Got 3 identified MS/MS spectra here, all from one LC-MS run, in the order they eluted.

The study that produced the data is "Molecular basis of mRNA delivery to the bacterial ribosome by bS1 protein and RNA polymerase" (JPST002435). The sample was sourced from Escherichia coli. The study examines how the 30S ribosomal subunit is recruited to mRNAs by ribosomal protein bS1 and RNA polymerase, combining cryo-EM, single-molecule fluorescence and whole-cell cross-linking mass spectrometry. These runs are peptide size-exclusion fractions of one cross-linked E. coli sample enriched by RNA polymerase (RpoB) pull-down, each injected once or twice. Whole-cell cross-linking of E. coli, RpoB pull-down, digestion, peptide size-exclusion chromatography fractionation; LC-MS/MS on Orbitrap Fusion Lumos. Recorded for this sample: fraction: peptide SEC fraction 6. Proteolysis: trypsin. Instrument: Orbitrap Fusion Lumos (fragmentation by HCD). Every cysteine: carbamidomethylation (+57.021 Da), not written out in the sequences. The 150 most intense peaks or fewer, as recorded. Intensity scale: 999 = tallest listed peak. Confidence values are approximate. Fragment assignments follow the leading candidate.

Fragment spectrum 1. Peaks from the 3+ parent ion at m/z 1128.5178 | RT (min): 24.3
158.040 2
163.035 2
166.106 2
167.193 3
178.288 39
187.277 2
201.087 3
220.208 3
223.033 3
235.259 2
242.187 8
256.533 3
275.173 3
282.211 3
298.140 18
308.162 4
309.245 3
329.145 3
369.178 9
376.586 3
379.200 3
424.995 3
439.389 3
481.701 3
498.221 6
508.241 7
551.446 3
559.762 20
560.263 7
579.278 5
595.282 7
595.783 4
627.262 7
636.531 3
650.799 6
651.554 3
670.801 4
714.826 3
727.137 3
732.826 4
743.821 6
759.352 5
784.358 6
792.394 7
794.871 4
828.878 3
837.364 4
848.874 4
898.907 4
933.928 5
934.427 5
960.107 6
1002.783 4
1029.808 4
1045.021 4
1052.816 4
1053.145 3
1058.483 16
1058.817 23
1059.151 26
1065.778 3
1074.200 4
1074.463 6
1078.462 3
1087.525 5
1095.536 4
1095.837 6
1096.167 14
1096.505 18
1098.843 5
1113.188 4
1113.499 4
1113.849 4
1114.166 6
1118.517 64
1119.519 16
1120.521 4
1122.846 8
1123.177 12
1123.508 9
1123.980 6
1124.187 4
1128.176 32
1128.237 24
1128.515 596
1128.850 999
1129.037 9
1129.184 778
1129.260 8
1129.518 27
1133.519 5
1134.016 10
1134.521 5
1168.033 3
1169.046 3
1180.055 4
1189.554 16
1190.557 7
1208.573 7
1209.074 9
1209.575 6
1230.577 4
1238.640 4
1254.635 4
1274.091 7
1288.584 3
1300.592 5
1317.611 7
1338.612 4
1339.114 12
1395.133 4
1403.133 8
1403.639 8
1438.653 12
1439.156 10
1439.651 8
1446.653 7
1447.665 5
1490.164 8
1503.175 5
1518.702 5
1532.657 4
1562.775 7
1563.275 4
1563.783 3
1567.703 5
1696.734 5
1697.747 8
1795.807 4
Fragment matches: [(275.173, "y3+"), (792.394, "y7+"), (1118.517, "y10+"), (559.762, "y10++"), (1189.554, "y11+"), (595.282, "y11++"), (1317.611, "y12+"), (1446.653, "y13+"), (759.352, "y14++"), (794.871, "y15++"), (1180.055, "y22++"), (1208.573, "y23++"), (1274.091, "y24++"), (1338.612, "y25++"), (1403.133, "y26++"), (1503.175, "y28++"), (1058.483, "y30+++"), (308.162, "b3+"), (379.200, "b4+"), (508.241, "b5+"), (579.278, "b6+"), (837.364, "b8+"), (1438.653, "b14+"), (1567.703, "b15+"), (784.358, "b15++"), (1696.734, "b16+"), (848.874, "b16++"), (1795.807, "b17+"), (933.928, "b18++"), (1133.519, "b22++"), (1300.592, "y12-NH3+"), (650.799, "y12-NH3++"), (714.826, "y13-H2O++"), (1122.846, "parent-NH3+++"), (1128.515, "parent+++"), (201.087, "internal AE"), (298.140, "internal PAE"), (329.145, "internal AEQ"), (369.178, "internal PAEA"), (498.221, "internal PAEAE"), (627.262, "internal PAEAEE"), (560.263, "y10++ iso1"), (595.783, "y11++ iso1"), (934.427, "b18++ iso1"), (1058.817, "y30+++ iso1"), (1059.151, "y30+++ iso2"), (1119.519, "y10+ iso1"), (1120.521, "y10+ iso2"), (1123.177, "parent-NH3+++ iso1"), (1123.508, "parent-NH3+++ iso2"), (1128.850, "parent+++ iso1"), (1129.184, "parent+++ iso2"), (1129.518, "parent+++ iso3"), (1134.016, "b22++ iso1"), (1134.521, "b22++ iso2"), (1190.557, "y11+ iso1"), (1209.074, "y23++ iso1"), (1209.575, "y23++ iso2"), (1339.114, "y25++ iso1"), (1403.639, "y26++ iso1"), (1439.651, "b14+ iso1"), (1447.665, "y13+ iso1"), (1697.747, "b16+ iso1")]
Suggested sequence: (-17.03)-QVPAEAEEMGGEKVEEVAAEQAPNDEKEMGAK
Assignment confidence: 0.99

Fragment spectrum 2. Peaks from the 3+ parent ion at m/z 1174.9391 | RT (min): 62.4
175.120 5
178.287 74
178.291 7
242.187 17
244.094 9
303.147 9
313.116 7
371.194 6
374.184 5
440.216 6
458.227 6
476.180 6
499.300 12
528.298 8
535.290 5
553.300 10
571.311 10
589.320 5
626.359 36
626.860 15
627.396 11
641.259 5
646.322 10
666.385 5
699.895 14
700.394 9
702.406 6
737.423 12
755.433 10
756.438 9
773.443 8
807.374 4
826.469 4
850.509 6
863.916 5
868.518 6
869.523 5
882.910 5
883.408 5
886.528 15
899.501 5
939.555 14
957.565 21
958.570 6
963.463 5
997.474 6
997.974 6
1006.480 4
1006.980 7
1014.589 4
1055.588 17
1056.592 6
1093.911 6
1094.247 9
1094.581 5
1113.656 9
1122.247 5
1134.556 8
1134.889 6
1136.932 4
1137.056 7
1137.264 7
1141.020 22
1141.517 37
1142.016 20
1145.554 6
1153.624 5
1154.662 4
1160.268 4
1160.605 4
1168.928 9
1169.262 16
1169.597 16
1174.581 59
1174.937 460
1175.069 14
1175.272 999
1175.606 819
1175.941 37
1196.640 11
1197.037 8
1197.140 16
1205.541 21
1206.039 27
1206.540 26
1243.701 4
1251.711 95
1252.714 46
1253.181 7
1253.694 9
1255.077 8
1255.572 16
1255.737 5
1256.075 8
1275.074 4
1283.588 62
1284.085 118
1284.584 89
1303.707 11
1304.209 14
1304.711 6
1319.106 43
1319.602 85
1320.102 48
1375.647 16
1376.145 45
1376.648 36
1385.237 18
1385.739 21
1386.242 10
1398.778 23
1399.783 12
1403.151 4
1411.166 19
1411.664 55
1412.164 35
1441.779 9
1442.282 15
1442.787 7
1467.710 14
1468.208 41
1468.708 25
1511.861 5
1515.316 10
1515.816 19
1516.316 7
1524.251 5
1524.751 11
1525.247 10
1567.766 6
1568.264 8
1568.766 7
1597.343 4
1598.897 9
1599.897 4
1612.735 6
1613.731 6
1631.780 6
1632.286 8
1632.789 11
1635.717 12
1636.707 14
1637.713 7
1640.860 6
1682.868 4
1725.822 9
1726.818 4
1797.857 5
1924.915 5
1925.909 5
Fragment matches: [(175.120, "y1+"), (499.300, "y4+"), (627.396, "y5+"), (1055.588, "y9+"), (528.298, "y9++"), (1154.662, "y10+"), (1251.711, "y11+"), (626.359, "y11++"), (1398.778, "y12+"), (699.895, "y12++"), (1511.861, "y13+"), (1598.897, "y14+"), (899.501, "y16++"), (1196.640, "y21++"), (1253.181, "y22++"), (1303.707, "y23++"), (1385.237, "y24++"), (1441.779, "y25++"), (1515.316, "y26++"), (1093.911, "y28+++"), (244.094, "b2+"), (641.259, "b5+"), (1612.735, "b13+"), (1725.822, "b14+"), (1924.915, "b16+"), (1006.480, "b17++"), (313.116, "b3-H2O+"), (476.180, "b4-H2O+"), (997.474, "b17-H2O++"), (1168.928, "parent-H2O+++"), (1174.937, "parent+++"), (371.194, "internal EQI"), (626.860, "y11++ iso1"), (700.394, "y12++ iso1"), (997.974, "b17-H2O++ iso1"), (1006.980, "b17++ iso1"), (1056.592, "y9+ iso1"), (1094.247, "y28+++ iso1"), (1094.581, "y28+++ iso2"), (1169.262, "parent-H2O+++ iso1"), (1169.597, "parent-H2O+++ iso2"), (1175.272, "parent+++ iso1"), (1175.606, "parent+++ iso2"), (1175.941, "parent+++ iso3"), (1197.140, "y21++ iso1"), (1252.714, "y11+ iso1"), (1304.209, "y23++ iso1"), (1304.711, "y23++ iso2"), (1385.739, "y24++ iso1"), (1386.242, "y24++ iso2"), (1399.783, "y12+ iso1"), (1442.282, "y25++ iso1"), (1442.787, "y25++ iso2"), (1515.816, "y26++ iso1"), (1516.316, "y26++ iso2"), (1599.897, "y14+ iso1"), (1613.731, "b13+ iso1"), (1726.818, "b14+ iso1"), (1925.909, "b16+ iso1")]
Suggested sequence: DQSYFLYTLSHEQIAQSLFPVGELEKPQVR
Assignment confidence: 0.99

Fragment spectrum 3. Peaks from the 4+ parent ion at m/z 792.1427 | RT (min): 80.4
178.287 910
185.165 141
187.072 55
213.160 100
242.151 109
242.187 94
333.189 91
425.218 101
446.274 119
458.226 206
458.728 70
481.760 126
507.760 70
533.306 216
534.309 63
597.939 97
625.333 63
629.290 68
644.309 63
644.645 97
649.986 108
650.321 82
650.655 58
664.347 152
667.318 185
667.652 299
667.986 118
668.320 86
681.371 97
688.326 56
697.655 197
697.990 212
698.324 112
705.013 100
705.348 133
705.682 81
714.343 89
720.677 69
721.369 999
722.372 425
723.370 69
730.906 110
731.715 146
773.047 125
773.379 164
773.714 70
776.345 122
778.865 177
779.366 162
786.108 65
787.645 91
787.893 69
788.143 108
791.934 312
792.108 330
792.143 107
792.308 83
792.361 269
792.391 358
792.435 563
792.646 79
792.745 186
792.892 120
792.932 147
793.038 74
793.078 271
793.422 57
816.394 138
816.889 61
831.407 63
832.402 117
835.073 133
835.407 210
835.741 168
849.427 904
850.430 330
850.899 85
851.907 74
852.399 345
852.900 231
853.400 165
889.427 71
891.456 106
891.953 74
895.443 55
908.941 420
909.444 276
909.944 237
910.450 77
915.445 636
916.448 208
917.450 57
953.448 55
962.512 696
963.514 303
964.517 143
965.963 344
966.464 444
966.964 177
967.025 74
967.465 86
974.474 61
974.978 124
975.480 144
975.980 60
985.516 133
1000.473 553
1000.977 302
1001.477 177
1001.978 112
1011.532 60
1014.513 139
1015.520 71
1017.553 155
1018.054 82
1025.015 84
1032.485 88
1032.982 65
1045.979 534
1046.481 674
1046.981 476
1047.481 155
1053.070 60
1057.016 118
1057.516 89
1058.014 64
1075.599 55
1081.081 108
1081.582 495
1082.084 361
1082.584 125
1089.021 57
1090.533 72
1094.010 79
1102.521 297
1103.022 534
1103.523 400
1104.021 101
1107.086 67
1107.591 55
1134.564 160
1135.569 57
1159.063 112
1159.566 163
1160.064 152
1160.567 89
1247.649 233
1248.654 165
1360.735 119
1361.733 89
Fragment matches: [(333.189, "y3+"), (446.274, "y4+"), (533.306, "y5+"), (664.347, "y6+"), (721.369, "y7+"), (849.427, "y8+"), (425.218, "y8++"), (962.512, "y9+"), (481.760, "y9++"), (1075.599, "y10+"), (187.072, "b2+"), (714.343, "b13++"), (778.865, "b14++"), (852.399, "b15++"), (908.941, "b16++"), (965.963, "b17++"), (644.309, "b17+++"), (1045.979, "b18++"), (697.655, "b18+++"), (1102.521, "b19++"), (1159.063, "b20++"), (773.047, "b20+++"), (832.402, "y8-NH3+"), (1094.010, "b19-NH3++"), (787.645, "parent-H2O++++"), (792.143, "parent++++"), (242.151, "internal IQ"), (534.309, "y5+ iso1"), (644.645, "b17+++ iso1"), (697.990, "b18+++ iso1"), (698.324, "b18+++ iso2"), (722.372, "y7+ iso1"), (723.370, "y7+ iso2"), (773.379, "b20+++ iso1"), (773.714, "b20+++ iso2"), (779.366, "b14++ iso1"), (787.893, "parent-H2O++++ iso1"), (788.143, "parent-H2O++++ iso2"), (792.391, "parent++++ iso1"), (792.646, "parent++++ iso2"), (792.892, "parent++++ iso3"), (850.430, "y8+ iso1"), (852.900, "b15++ iso1"), (853.400, "b15++ iso2"), (909.444, "b16++ iso1"), (909.944, "b16++ iso2"), (910.450, "b16++ iso3"), (963.514, "y9+ iso1"), (964.517, "y9+ iso2"), (966.464, "b17++ iso1"), (966.964, "b17++ iso2"), (967.465, "b17++ iso3"), (1046.481, "b18++ iso1"), (1046.981, "b18++ iso2"), (1047.481, "b18++ iso3"), (1103.022, "b19++ iso1"), (1103.523, "b19++ iso2"), (1104.021, "b19++ iso3"), (1159.566, "b20++ iso1"), (1160.064, "b20++ iso2"), (1160.567, "b20++ iso3")]
Suggested sequence: GEIPPHCDVTHLAEFLNCIIQGMSISAR
Assignment confidence: 0.99